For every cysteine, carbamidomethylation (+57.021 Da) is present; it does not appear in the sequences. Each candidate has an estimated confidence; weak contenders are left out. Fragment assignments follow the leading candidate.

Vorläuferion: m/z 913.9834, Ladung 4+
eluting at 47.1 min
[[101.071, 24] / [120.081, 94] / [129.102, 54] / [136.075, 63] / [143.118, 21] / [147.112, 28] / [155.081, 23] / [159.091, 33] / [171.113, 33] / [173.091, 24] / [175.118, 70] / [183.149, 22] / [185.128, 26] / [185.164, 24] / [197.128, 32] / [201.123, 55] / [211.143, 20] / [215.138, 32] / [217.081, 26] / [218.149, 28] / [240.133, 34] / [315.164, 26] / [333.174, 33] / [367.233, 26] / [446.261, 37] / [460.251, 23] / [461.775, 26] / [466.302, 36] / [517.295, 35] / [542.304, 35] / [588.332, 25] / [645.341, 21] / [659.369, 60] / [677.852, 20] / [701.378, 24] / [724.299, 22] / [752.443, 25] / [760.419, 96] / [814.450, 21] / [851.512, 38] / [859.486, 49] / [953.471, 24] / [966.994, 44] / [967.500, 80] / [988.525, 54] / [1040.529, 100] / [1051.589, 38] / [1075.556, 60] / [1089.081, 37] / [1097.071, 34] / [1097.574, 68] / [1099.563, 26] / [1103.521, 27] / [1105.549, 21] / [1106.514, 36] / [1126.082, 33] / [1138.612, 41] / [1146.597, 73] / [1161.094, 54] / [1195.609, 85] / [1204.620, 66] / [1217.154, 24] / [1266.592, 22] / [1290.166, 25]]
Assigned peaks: 147.112 y_1 +K; 218.149 y_2 +A; 333.174 y_3 +D; 446.261 y_4 +L; 517.295 y_5 +A; 588.332 y_6 +A; 659.369 y_7 +A; 760.419 y_8 +T; 859.486 y_9 +V; 988.525 y_10 +E; 1075.556 y_11 +S; 1146.597 y_12 +A; 542.304 b_5; 752.443 b_7 +PL; 851.512 b_8 +V; 461.775 b_9++ +A; 1051.589 b_10 +E; 966.994 b_18++; 1040.529 b_19++ +F; 1097.071 b_20++ +I; 1161.094 b_22++ +GA; 1204.620 b_23++ +S; 129.102 y_1-H2O; 201.123 y_2-NH3; 315.164 y_3-H2O; 1195.609 b_23-H2O++; 143.118 int. VA-CO; 155.081 int. AT-H2O; 171.113 int. VA; 173.091 int. AT; 183.149 int. PL-CO; 185.128 int. AL; 197.128 int. VP; 211.143 int. PL; 217.081 int. SE; 101.071 Q immonium; 120.081 F immonium; 136.075 Y immonium; 967.500 b_18++ M+1; 1097.574 b_20++ M+1
Candidate peptides:
  RATNVPLVAEQYEPAHGVFIGASVASEVTAAALDAK, probability 0.99
PTMs: none | Molecular formula: C162H258N44O52 | Intensity explained: 72% | Cleavages seen: 22 of 35 | Observed mass: 3651.904 Da | Residues the ladder does not order: R1-V5, P6-L7, Q11-V18, G21-A22

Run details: Sample conditions: organism: Homo sapiens; material: ancient dental calculus; protein fraction: insoluble (GuHCl). For digestion, trypsin was used.